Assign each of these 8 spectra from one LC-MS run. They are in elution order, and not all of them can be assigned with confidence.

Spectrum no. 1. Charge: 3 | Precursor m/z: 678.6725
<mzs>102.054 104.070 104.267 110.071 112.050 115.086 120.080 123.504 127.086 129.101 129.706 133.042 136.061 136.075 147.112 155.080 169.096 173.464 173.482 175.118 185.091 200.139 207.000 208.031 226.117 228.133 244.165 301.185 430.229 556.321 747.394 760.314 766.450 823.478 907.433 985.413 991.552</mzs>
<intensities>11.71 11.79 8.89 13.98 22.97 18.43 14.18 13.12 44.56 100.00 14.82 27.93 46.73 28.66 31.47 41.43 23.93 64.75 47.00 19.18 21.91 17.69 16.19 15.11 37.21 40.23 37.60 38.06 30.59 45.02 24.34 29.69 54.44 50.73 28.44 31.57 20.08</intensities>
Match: none found
Measured neutral mass: 2032.996 Da

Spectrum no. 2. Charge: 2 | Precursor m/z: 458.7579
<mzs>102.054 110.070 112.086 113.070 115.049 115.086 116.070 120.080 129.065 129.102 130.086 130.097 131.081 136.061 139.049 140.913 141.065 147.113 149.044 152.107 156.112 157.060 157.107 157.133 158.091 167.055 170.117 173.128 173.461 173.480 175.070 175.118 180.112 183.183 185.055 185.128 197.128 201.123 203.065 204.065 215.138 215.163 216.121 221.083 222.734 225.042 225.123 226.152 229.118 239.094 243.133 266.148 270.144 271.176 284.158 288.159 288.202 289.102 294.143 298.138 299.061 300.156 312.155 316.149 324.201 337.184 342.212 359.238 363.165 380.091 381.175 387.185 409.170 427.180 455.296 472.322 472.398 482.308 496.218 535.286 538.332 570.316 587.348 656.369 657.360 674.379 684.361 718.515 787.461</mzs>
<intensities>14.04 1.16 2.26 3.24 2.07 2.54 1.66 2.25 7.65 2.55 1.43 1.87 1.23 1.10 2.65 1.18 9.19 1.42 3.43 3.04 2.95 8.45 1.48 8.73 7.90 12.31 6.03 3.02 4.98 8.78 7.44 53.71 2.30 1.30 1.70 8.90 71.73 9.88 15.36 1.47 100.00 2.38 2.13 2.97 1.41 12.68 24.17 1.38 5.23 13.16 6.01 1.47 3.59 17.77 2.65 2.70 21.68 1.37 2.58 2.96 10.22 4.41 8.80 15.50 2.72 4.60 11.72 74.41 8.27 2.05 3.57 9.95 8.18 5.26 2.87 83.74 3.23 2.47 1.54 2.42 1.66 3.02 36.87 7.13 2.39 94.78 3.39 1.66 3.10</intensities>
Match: ELSDIALR
Confidence: 0.99
Formula: C39H69N11O14; Monoisotopic mass: 915.5025 Da; Backbone bonds with an ion: 7 of 7; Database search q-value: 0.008; Measured neutral mass: 915.501 Da
Assigned peaks:
y1 +R 175.118
y2 +L 288.202
y3 +A 359.238
y4 +I 472.322
y5 +D 587.348
y6 +S 674.379
y7 +L 787.461
b2 +EL 243.133
y1-18 157.107
y1-17 158.091
y2-17 271.176
y3-17 342.212
y4-17 455.296
y5-17 570.316
y6-18 656.369
b2-18 225.123
b3-18 312.155
b4-18 427.180
a1 102.054
a2 215.138
internal IA-28 157.133
internal LS-28 173.128
internal SD-28 175.070
internal SD-18 185.055
internal IA 185.128
internal LS 201.123
internal SD 203.065
internal DI 229.118
internal LSD-18 298.138
internal DIA 300.156
internal LSD 316.149
internal SDIA 387.185
immonium R-17 112.086

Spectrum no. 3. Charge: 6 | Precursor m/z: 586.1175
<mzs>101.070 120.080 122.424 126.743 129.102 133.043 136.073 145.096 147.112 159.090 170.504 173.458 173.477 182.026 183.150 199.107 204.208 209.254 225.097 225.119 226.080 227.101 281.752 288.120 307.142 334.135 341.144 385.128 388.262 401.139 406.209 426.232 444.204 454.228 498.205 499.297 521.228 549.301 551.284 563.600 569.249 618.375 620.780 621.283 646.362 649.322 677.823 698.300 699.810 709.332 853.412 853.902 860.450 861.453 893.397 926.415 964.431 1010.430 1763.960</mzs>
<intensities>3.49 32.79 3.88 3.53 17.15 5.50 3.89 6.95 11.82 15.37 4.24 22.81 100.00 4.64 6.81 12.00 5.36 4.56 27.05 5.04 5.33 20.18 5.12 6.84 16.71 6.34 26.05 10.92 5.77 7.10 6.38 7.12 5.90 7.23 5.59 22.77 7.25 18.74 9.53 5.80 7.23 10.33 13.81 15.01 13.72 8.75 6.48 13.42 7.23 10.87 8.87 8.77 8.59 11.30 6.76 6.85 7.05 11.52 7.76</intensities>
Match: SHC[+57.0215]IAEVEKDAIPENLPPLTADFAEDKDVC[+57.0215]K
Confidence: 0.99
Formula: C151H239N39O53S2; Monoisotopic mass: 3510.6647 Da; Backbone bonds with an ion: 16 of 30; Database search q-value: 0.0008; Measured neutral mass: 3510.661 Da
Assigned peaks:
y1 +K 147.112
y2 +C[+57.0215] 307.142
y3 +V 406.209
y4 +D 521.228
y5 +K 649.322
y7 +ED 893.397
y8 +A 964.431
y12^2 699.810
y15^2 +PPL 853.412
b2 +SH 225.097
b3 +C[+57.0215] 385.128
b4 +I 498.205
b5 +A 569.249
b6 +E 698.300
b8 +VE 926.415
b11^2 +KDA 620.780
y1-18 129.102
internal TAD 288.120
internal PEN 341.144
internal EKDA 444.204
internal IPEN 454.228
immonium F 120.080
immonium C(cam) 133.043
b11^2 isotope 621.283

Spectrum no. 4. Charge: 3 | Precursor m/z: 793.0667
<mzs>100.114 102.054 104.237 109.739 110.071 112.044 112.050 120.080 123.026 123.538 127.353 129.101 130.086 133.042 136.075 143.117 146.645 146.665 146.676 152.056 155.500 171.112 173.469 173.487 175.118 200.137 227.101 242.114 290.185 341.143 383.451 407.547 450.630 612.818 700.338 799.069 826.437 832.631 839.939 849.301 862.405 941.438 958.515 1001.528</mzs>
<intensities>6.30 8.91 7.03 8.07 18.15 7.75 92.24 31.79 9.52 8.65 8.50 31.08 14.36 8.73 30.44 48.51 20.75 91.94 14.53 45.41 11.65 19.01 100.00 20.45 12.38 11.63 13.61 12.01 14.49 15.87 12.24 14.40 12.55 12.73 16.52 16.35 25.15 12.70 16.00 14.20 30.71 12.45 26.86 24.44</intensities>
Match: unidentified
Measured neutral mass: 2376.178 Da

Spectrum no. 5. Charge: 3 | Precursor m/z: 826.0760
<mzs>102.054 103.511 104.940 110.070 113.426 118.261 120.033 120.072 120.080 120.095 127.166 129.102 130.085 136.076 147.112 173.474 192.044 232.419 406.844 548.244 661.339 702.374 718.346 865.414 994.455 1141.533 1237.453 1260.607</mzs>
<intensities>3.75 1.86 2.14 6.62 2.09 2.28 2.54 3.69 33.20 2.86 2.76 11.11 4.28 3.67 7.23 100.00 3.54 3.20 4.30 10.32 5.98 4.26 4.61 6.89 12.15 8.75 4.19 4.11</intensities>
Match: [-17.0265]-QLADHLGFEFFEASAKDNINVK
Confidence: 0.90
Formula: C113H166N28O35; Monoisotopic mass: 2475.2070 Da; Backbone bonds with an ion: 8 of 21; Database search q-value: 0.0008; Measured neutral mass: 2475.206 Da
Assigned peaks:
y1 +K 147.112
y6 702.374
b5 548.244
b6 +L 661.339
b7 +G 718.346
b8 +F 865.414
b9 +E 994.455
b10 +F 1141.533
y1-18 129.102
y1-17 130.085
immonium E 102.054
immonium H 110.070
immonium F 120.080

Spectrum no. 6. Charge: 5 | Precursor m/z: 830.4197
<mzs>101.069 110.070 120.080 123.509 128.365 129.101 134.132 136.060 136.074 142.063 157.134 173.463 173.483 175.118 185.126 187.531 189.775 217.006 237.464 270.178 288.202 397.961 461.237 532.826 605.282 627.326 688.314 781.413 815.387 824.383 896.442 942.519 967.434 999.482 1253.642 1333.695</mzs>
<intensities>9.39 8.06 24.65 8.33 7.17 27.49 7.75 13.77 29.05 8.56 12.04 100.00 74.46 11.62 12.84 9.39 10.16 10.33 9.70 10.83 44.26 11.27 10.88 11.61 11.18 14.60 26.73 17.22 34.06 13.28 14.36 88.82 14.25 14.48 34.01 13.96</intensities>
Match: no reliable match
Measured neutral mass: 4147.062 Da

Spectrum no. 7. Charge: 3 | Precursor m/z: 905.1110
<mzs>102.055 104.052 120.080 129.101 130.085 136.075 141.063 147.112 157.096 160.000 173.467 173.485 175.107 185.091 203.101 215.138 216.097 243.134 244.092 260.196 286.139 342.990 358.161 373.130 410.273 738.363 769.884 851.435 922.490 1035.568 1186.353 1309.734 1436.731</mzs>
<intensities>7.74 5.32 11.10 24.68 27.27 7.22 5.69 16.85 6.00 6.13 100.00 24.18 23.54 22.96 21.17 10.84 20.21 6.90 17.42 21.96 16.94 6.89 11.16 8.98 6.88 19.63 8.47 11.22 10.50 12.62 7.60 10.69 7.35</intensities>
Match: TTTNEELEDMLESGKLAIFTDDIK
Confidence: 0.90
Formula: C116H189N27O45S; Monoisotopic mass: 2712.3052 Da; Backbone bonds with an ion: 6 of 23; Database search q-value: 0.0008; Measured neutral mass: 2712.311 Da
Assigned peaks:
y1 +K 147.112
y2 +I 260.196
y6 738.363
y8 +AI 922.490
y9 +L 1035.568
b2 +TT 203.101
y1-18 129.101
y1-17 130.085
b2-18 185.091
b3-18 286.139
a2 175.107
internal EL-28 215.138
internal TN 216.097
internal EL 243.134
internal NE 244.092
internal LED 358.161
internal NEE 373.130
immonium E 102.055
immonium M 104.052
immonium F 120.080

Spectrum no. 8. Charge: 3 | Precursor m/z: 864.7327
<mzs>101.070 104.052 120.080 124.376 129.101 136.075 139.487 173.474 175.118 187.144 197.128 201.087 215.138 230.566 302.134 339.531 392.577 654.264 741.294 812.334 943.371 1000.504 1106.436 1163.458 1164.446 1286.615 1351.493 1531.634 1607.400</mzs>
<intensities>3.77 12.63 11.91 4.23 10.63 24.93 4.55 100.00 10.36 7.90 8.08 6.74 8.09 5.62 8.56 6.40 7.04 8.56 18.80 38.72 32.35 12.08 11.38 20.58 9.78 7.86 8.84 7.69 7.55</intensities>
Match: LTEAFKYFLQGMGYMASSC[+57.0215]MTR
Confidence: 0.90
Formula: C114H174N28O33S4; Monoisotopic mass: 2591.1681 Da; Backbone bonds with an ion: 9 of 21; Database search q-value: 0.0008; Measured neutral mass: 2591.176 Da
Assigned peaks:
y1 +R 175.118
y5 654.264
y6 +S 741.294
y7 +A 812.334
y8 +M 943.371
y9 +Y 1106.436
y10 +G 1163.458
b2 +LT 215.138
b8 1000.504
b2-18 197.128
a2 187.144
internal EA 201.087
internal TEA 302.134
immonium Q 101.070
immonium M 104.052
immonium F 120.080
immonium Y 136.075

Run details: The material is from Homo sapiens. Recorded for this sample: material: brain, cerebellar vermis; hemisphere: right; extract: TiO2 phosphopeptide enrichment. Digestion protease: trypsin. Run on Orbitrap Fusion, fragmented with HCD.